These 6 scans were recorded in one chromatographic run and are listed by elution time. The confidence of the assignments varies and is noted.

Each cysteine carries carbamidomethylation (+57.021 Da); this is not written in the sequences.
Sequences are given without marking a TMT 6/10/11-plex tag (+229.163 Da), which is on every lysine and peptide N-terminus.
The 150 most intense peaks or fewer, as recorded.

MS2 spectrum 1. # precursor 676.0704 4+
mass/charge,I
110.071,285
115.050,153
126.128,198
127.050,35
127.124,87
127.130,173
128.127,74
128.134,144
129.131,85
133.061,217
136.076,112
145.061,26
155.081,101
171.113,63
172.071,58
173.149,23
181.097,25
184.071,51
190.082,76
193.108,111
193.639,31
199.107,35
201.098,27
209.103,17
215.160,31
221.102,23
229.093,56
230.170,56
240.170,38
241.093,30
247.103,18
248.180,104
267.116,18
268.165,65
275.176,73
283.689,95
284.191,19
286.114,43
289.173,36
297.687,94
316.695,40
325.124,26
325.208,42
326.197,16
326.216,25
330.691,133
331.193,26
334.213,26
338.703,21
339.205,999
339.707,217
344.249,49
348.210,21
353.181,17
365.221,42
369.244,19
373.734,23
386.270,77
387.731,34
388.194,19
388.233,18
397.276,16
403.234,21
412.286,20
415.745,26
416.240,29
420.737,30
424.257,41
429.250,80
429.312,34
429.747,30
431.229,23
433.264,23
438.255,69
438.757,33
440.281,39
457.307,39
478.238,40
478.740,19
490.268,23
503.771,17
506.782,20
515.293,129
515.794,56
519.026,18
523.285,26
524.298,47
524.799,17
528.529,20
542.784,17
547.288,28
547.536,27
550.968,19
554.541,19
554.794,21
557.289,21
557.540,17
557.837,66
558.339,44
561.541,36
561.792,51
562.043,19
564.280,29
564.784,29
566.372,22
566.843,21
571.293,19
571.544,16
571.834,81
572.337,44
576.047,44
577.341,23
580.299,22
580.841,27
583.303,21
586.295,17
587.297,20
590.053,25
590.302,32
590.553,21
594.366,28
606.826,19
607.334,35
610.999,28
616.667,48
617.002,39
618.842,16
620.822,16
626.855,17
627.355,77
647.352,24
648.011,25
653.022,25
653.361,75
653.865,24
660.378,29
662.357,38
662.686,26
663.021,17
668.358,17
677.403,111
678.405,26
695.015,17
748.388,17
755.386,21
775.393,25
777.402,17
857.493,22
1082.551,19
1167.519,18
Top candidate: RAHT[Phospho]PTPGIYMGRPTHSGGGGGGGGG
Estimated probability: 70%
Peak labels: 110.07 -> imm. H, 115.05 -> y2-H2O, 126.13 -> reporter, 127.05 -> internal SG-H2O, 127.12 -> reporter, 127.13 -> reporter, 128.13 -> reporter, 128.13 -> reporter, 129.13 -> reporter, 133.06 -> y2, 136.08 -> imm. Y, 145.06 -> internal SG, 155.08 -> internal PG, 171.11 -> internal GI, 172.07 -> y3-H2O, 181.10 -> internal PT-H2O, 190.08 -> y3, 193.64 -> b1^2, 199.11 -> internal PT, 209.10 -> internal AH, 229.09 -> y4-H2O, 230.17 -> tag ion, 247.10 -> y4, 268.17 -> internal PGI, 289.17 -> b3-NH3^2, 297.69 -> b3^2, 339.21 -> b4-H3PO4^2, 339.71 -> b4-H3PO4^2 M+1, 353.18 -> internal PTPG, 386.27 -> b1, 387.73 -> b5-H3PO4^2, 388.19 -> b4^2, 388.23 -> b5-H3PO4^2 M+1, 429.31 -> a2, 431.23 -> internal PGIY, 438.26 -> b6-H3PO4^2, 438.76 -> b6-H3PO4^2 M+1, 440.28 -> b2-NH3, 457.31 -> b2, 478.24 -> b6-H2O^2, 478.74 -> b6-H2O^2 M+1, 515.29 -> b8-H3PO4^2, 515.79 -> b8-H3PO4^2 M+1, 564.28 -> b8^2, 564.78 -> b8^2 M+1, 566.37 -> a3, 571.83 -> b9-H3PO4^2, 572.34 -> b9-H3PO4^2 M+1, 577.34 -> b3-NH3, 594.37 -> b3, 620.82 -> b9^2, 653.36 -> b10-H3PO4^2, 653.87 -> b10-H3PO4^2 M+1, 695.02 -> b16^3, 1167.52 -> y15

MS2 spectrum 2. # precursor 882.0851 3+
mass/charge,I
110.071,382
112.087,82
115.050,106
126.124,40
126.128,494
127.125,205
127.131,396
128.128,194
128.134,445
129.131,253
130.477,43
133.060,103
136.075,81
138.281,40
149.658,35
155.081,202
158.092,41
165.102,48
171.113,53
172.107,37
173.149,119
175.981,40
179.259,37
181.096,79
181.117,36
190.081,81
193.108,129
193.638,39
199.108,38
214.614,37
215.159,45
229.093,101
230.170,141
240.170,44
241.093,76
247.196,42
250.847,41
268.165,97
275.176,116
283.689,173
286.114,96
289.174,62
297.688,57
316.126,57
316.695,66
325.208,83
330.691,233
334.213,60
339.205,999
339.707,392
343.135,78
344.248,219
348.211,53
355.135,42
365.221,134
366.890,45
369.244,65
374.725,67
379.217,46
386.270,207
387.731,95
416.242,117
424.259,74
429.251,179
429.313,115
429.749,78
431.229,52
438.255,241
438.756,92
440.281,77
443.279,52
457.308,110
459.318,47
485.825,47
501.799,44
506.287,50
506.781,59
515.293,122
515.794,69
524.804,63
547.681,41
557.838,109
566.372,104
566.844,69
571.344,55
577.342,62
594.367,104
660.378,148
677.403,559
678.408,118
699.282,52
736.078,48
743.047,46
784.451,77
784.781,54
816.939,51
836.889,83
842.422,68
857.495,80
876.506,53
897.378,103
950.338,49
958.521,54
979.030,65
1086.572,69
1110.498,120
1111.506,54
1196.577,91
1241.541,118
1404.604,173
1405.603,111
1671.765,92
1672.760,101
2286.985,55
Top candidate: RAHT[Phospho]PTPGIYMGRPTHSGGGGGGGG
Estimated probability: 98%
Taxon: Homo sapiens
Termini: one end was not made by the enzyme
Peak labels: 110.07 -> imm. H, 112.09 -> imm. R-NH3, 115.05 -> y2-H2O, 126.12 -> reporter, 126.13 -> reporter, 127.13 -> reporter, 127.13 -> reporter, 128.13 -> reporter, 128.13 -> reporter, 129.13 -> reporter, 133.06 -> y2, 136.08 -> imm. Y, 155.08 -> internal PG, 171.11 -> internal GI, 181.10 -> internal PT-H2O, 190.08 -> y3, 193.64 -> b1^2, 199.11 -> internal PT, 229.09 -> y4-H2O, 230.17 -> tag ion, 268.17 -> internal PGI, 289.17 -> b3-NH3^2, 297.69 -> b3^2, 339.21 -> b4-H3PO4^2, 339.71 -> b4-H3PO4^2 M+1, 386.27 -> b1, 387.73 -> b5-H3PO4^2, 429.31 -> a2, 431.23 -> internal PGIY, 438.26 -> b6-H3PO4^2, 438.76 -> b6-H3PO4^2 M+1, 440.28 -> b2-NH3, 457.31 -> b2, 515.29 -> b8-H3PO4^2, 515.79 -> b8-H3PO4^2 M+1, 566.37 -> a3, 577.34 -> b3-NH3, 594.37 -> b3, 677.40 -> b4-H3PO4, 678.41 -> b4-H3PO4 M+1, 699.28 -> y10, 897.38 -> y12, 1110.50 -> y14, 1111.51 -> y14 M+1, 1241.54 -> y15, 1404.60 -> y16, 1405.60 -> y16 M+1, 1671.77 -> y19, 1672.76 -> y19 M+1

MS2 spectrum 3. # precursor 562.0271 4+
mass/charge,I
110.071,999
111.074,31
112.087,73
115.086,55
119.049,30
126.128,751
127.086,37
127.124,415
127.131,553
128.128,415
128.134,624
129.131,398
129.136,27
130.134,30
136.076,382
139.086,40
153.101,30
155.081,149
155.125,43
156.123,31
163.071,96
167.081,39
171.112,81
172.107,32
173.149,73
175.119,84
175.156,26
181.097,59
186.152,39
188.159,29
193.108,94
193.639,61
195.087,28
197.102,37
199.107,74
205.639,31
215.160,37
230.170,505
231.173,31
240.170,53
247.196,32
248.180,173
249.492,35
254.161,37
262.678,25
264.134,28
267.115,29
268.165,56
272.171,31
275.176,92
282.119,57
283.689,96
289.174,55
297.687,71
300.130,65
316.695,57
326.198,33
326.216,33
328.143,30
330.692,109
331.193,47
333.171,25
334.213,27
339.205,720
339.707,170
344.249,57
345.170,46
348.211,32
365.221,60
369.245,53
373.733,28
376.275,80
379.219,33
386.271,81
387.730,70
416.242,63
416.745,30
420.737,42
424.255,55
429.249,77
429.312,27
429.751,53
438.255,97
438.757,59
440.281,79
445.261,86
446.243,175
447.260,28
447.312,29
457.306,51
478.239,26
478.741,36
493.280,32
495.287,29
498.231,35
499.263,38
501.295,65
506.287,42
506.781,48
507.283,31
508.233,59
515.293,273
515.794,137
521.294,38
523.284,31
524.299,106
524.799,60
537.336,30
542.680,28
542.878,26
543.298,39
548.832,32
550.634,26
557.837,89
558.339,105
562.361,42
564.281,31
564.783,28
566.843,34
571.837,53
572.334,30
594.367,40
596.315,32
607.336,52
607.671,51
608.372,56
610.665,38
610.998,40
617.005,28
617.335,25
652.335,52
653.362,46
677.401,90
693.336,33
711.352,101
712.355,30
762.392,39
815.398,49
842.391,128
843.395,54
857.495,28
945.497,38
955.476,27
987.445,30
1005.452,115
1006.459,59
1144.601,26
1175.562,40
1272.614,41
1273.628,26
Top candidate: RAHT[Phospho]PTPGIYMGRPTHSG
Estimated probability: 98%
Taxon: Homo sapiens
Termini: one end was not made by the enzyme
Peak labels: 110.07 -> imm. H, 111.07 -> imm. H M+1, 112.09 -> imm. R-NH3, 126.13 -> reporter, 127.09 -> internal PG-CO, 127.12 -> reporter, 127.13 -> reporter, 128.13 -> reporter, 128.13 -> reporter, 129.13 -> reporter, 129.14 -> reporter, 130.13 -> reporter, 136.08 -> imm. Y, 155.08 -> internal PG, 163.07 -> y2, 171.11 -> internal GI, 181.10 -> internal PT-H2O, 193.64 -> b1^2, 199.11 -> internal PT, 230.17 -> tag ion, 231.17 -> tag ion M+1, 254.16 -> internal RP, 268.17 -> internal PGI, 282.12 -> y3-H2O, 289.17 -> b3-NH3^2, 297.69 -> b3^2, 300.13 -> y3, 339.21 -> b4-H3PO4^2, 339.71 -> b4-H3PO4^2 M+1, 345.17 -> internal MGR, 386.27 -> b1, 387.73 -> b5-H3PO4^2, 429.31 -> a2, 438.26 -> b6-H3PO4^2, 438.76 -> b6-H3PO4^2 M+1, 440.28 -> b2-NH3, 457.31 -> b2, 478.24 -> b6-H2O^2, 498.23 -> y5, 508.23 -> internal YMGR, 515.29 -> b8-H3PO4^2, 515.79 -> b8-H3PO4^2 M+1, 564.28 -> b8^2, 564.78 -> b8^2 M+1, 571.84 -> b9-H3PO4^2, 572.33 -> b9-H3PO4^2 M+1, 594.37 -> b3, 653.36 -> b10-H3PO4^2, 677.40 -> b4-H3PO4, 693.34 -> y7-H2O, 711.35 -> y7, 712.36 -> y7 M+1, 842.39 -> y8, 843.40 -> y8 M+1, 955.48 -> b6-H2O, 987.45 -> y9-H2O, 1005.45 -> y9, 1006.46 -> y9 M+1, 1175.56 -> y11, 1272.61 -> y12, 1273.63 -> y12 M+1

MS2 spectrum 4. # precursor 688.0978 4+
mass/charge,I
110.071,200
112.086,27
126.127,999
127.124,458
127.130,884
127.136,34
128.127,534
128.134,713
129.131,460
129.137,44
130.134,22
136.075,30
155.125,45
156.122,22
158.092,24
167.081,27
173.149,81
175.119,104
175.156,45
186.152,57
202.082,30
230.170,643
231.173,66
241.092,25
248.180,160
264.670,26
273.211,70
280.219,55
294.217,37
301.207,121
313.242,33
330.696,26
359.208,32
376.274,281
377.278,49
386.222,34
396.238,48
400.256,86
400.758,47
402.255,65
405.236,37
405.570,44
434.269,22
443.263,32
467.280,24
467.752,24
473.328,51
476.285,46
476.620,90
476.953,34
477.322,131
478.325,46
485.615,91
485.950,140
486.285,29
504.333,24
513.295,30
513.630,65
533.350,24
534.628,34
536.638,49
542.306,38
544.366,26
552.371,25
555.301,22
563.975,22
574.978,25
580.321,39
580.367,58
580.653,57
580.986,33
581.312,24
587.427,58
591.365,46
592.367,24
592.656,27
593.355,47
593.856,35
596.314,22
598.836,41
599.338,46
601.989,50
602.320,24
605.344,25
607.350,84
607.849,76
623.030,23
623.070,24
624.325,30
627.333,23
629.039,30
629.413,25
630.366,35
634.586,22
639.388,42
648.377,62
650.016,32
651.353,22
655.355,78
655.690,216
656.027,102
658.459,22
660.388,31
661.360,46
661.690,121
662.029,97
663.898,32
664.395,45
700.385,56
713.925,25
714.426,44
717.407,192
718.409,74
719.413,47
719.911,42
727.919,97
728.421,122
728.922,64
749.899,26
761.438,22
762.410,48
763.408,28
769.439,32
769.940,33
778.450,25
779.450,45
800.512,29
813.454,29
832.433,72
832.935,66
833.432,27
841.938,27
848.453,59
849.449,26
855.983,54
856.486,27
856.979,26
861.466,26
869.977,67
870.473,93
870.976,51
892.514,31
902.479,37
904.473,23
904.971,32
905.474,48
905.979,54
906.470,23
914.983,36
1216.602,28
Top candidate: KPDREEIQM[Oxidation]SNMGS[Phospho]NTK via the M+1 peak
Estimated probability: 85%
Taxon: Homo sapiens
Peak labels: 112.09 -> imm. R-NH3, 126.13 -> reporter, 127.12 -> reporter, 127.13 -> reporter, 127.14 -> reporter, 128.13 -> reporter, 128.13 -> reporter, 129.13 -> reporter, 129.14 -> reporter, 130.13 -> reporter, 230.17 -> tag ion, 231.17 -> tag ion M+1, 294.22 -> b1^2, 330.70 -> y4-H3PO4^2, 359.21 -> y5-H3PO4^2, 376.27 -> y1, 377.28 -> y1 M+1, 400.26 -> b3^2, 400.76 -> b3^2 M+1, 405.24 -> b6^3, 405.57 -> b6^3 M+1, 477.32 -> y2, 478.33 -> y2 M+1, 485.62 -> b8^3, 485.95 -> b8^3 M+1, 486.29 -> b8^3 M+2, 534.63 -> b9^3, 587.43 -> b1, 591.37 -> y3, 592.37 -> y3 M+1, 598.84 -> b6-NH3^2, 599.34 -> b6-NH3^2 M+1, 607.35 -> b6^2, 607.85 -> b6^2 M+1, 660.39 -> y4-H3PO4, 663.90 -> b7^2, 664.40 -> b7^2 M+1, 717.41 -> y5-H3PO4, 718.41 -> y5-H3PO4 M+1, 719.41 -> y5-H3PO4 M+2, 727.92 -> b8^2, 728.42 -> b8^2 M+1, 728.92 -> b8^2 M+2, 848.45 -> y6-H3PO4, 849.45 -> y6-H3PO4 M+1

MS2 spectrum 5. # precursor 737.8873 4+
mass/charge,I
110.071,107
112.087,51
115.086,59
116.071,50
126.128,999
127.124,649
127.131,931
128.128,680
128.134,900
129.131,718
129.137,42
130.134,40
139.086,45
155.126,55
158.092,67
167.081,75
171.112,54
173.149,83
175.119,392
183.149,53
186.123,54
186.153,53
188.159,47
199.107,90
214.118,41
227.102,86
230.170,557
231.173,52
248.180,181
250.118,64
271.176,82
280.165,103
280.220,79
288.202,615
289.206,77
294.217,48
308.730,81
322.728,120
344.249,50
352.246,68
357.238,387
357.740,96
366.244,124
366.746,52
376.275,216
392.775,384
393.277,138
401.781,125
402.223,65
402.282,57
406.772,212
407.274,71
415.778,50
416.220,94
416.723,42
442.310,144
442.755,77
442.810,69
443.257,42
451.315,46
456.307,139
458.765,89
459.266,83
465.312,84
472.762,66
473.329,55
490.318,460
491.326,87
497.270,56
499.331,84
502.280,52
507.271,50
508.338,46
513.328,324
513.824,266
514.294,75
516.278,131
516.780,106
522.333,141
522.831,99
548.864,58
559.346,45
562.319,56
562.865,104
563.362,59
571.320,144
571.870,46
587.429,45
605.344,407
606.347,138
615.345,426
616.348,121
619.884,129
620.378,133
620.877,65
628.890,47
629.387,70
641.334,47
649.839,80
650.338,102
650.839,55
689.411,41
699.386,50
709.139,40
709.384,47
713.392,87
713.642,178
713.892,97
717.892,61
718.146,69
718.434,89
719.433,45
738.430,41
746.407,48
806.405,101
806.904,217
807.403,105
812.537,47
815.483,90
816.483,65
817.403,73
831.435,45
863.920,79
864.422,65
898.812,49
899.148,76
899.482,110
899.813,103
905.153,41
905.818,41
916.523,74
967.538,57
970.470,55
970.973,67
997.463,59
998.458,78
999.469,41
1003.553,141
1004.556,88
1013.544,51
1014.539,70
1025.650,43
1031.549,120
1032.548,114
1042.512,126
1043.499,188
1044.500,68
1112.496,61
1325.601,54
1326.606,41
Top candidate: KGS[Phospho]VVNVNPTNTRPQSDTPEIR via the M+1 peak
Estimated probability: 98%
Taxon: Homo sapiens
Peak labels: 112.09 -> imm. R-NH3, 126.13 -> reporter, 127.12 -> reporter, 127.13 -> reporter, 128.13 -> reporter, 128.13 -> reporter, 129.13 -> reporter, 129.14 -> reporter, 130.13 -> reporter, 158.09 -> y1-NH3, 175.12 -> y1, 230.17 -> tag ion, 231.17 -> tag ion M+1, 271.18 -> y2-NH3, 288.20 -> y2, 289.21 -> y2 M+1, 294.22 -> b1^2, 322.73 -> b2^2, 357.24 -> b3-H3PO4^2, 357.74 -> b3-H3PO4^2 M+1, 406.77 -> b4-H3PO4^2, 407.27 -> b4-H3PO4^2 M+1, 456.31 -> b5-H3PO4^2, 497.27 -> y4-NH3, 513.33 -> b6-H3PO4^2, 514.29 -> y4, 562.32 -> b6^2, 562.87 -> b7-H3PO4^2, 563.36 -> b7-H3PO4^2 M+1, 587.43 -> b1, 615.35 -> y5, 616.35 -> y5 M+1, 619.88 -> b8-H3PO4^2, 641.33 -> y11-H2O^2, 650.34 -> y11^2, 650.84 -> y11^2 M+1, 806.41 -> y14^2, 806.90 -> y14^2 M+1, 807.40 -> y14^2 M+2, 812.54 -> b4-H3PO4, 817.40 -> y7, 1025.65 -> b6-H3PO4, 1042.51 -> y9

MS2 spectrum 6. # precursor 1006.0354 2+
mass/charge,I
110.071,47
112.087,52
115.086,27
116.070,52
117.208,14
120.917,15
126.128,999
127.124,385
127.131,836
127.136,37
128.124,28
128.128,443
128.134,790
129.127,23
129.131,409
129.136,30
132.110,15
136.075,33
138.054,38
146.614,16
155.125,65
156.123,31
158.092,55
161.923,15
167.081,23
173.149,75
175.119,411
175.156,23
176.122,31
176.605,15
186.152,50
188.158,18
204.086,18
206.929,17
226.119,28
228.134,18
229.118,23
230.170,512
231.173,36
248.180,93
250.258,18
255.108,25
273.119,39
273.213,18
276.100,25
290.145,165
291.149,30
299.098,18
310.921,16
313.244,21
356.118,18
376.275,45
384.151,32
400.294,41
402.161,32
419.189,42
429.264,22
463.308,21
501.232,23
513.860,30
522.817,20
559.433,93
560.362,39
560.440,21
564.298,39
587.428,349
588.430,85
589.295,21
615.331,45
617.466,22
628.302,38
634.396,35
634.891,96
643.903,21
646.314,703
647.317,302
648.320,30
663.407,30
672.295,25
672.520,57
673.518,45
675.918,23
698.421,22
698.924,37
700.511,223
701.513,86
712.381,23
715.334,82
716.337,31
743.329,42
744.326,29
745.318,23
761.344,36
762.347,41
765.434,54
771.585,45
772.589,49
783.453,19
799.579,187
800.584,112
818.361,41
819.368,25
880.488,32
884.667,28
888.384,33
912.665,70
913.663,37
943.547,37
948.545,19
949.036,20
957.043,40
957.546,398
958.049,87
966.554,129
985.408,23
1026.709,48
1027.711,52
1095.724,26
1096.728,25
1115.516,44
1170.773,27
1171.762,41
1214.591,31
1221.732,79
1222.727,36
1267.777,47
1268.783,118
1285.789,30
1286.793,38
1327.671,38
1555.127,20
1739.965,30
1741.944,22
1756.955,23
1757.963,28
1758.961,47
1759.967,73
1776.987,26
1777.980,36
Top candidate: KLVINS[Phospho]GN[Deamidated]GAVEDR
Estimated probability: 90%
Taxon: Homo sapiens
Peak labels: 112.09 -> imm. R-NH3, 126.13 -> reporter, 127.12 -> reporter, 127.13 -> reporter, 127.14 -> reporter, 128.12 -> reporter, 128.13 -> reporter, 128.13 -> reporter, 129.13 -> reporter, 129.13 -> reporter, 129.14 -> reporter, 158.09 -> y1-NH3, 175.12 -> y1, 176.12 -> y1 M+1, 228.13 -> internal IN, 229.12 -> internal VE, 230.17 -> tag ion, 231.17 -> tag ion M+1, 273.12 -> y2-NH3, 290.15 -> y2, 291.15 -> y2 M+1, 402.16 -> y3-NH3, 419.19 -> y3, 501.23 -> y4-NH3, 559.43 -> a1, 560.44 -> a1 M+1, 587.43 -> b1, 588.43 -> b1 M+1, 589.30 -> y5, 628.30 -> y6-H2O, 634.40 -> b8-H3PO4^2, 646.31 -> y6, 647.32 -> y6 M+1, 648.32 -> y6 M+2, 672.52 -> a2, 673.52 -> a2 M+1, 698.42 -> b10-H3PO4^2, 698.92 -> b10-H3PO4^2 M+1, 700.51 -> b2, 701.51 -> b2 M+1, 743.33 -> y7-H2O, 744.33 -> y7-H2O M+1, 761.34 -> y7, 771.59 -> a3, 799.58 -> b3, 800.58 -> b3 M+1, 818.36 -> y8, 819.37 -> y8 M+1, 884.67 -> a4, 912.67 -> b4, 913.66 -> b4 M+1, 957.04 -> prec-H3PO4^2, 1026.71 -> b5, 1027.71 -> b5 M+1, 1095.72 -> b6-H3PO4, 1096.73 -> b6-H3PO4 M+1, 1267.78 -> b8-H3PO4

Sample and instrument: The sample derives from Homo sapiens. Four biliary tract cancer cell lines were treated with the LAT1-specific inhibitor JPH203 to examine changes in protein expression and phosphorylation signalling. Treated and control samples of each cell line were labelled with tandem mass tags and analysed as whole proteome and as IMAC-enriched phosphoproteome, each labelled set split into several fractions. The peptides come from proteins digested with trypsin. The mass spectrometer was Q Exactive.